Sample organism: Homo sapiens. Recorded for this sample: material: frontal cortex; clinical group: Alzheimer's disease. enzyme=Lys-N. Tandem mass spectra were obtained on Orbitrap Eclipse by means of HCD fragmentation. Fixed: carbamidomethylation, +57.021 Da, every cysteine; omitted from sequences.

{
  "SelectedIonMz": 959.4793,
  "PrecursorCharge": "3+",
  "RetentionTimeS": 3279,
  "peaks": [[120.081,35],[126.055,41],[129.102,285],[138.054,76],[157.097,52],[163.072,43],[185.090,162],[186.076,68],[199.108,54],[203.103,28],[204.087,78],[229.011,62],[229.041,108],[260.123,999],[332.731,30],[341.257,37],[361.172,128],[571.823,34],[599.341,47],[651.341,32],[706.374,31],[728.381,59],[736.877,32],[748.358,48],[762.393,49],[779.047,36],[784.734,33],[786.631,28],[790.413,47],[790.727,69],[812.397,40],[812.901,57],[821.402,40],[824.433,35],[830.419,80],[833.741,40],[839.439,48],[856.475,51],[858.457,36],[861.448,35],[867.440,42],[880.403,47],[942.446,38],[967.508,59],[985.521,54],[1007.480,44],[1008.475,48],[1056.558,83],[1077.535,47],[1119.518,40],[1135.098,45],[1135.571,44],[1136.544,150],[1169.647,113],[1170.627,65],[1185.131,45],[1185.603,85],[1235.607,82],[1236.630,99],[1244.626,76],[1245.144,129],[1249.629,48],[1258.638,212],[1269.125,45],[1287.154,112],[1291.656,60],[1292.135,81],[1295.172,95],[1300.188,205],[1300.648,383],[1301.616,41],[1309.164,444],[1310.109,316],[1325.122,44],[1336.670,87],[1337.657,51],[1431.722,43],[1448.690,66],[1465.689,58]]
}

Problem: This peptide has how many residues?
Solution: 25 residues in total.

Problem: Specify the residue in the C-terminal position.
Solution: The residue is glycine (G).

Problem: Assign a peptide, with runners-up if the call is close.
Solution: KVLEEEKEAINQETVQQRDTFTPSG
P(correct): 99%

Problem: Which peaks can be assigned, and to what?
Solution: y3 (260.123), b22++ (1309.164), b22-NH3++ (1300.648), b21++ (1258.638), int PS (185.090), y10 (1136.544), y4 (361.172), b10 (1169.647), y12 (1336.670), b9 (1056.558), y11 (1235.607), y13-NH3 (1448.690), b8-H2O (967.508), b6 (728.381), y13 (1465.689), b14-NH3++ (812.901), int TP (199.108), b8 (985.521), int PS-CO (157.097), b7 (856.475), b13-NH3++ (762.393), y9 (1008.475), b21-H2O++ (1249.629), b7-NH3 (839.439), b5 (599.341), y8 (880.403), y23++ (1325.122), y2 (163.072), y10-NH3 (1119.518), b3 (341.257), Imm-F (120.081), b12++ (706.374)

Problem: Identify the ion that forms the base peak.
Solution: The peak at m/z 260.123 is the ion y3, which here means the last 3 residues (PSG), charge 1+.

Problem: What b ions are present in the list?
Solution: b3, b5, b6, b7, b8, b9, b10, b12, b21 and b22.

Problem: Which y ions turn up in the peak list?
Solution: y2, y3, y4, y8, y9, y10, y11, y12, y13 and y23.